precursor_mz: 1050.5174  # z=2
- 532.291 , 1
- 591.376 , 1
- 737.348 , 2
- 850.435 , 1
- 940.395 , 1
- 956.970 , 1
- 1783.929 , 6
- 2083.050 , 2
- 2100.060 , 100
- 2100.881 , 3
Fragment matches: 1783.929 y16, 737.348 b6, 850.435 b7 +L
Rank 1: [Carbamidomethyl]-VC[Carbamidomethyl]PSHVLDFQPGDAFVVR
Confidence: very low, 35%
Alternatives: another sequence or form (medium, 65%)

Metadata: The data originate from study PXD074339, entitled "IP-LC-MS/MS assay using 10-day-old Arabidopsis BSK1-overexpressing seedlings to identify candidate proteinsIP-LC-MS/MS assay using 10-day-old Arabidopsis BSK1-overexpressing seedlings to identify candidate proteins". Taxon: Arabidopsis thaliana. Sample details: material: seedlings; time: 10 days; extract: anti-GFP immunoprecipitation. The digesting enzyme was trypsin. These are CID spectra acquired on timsTOF Pro.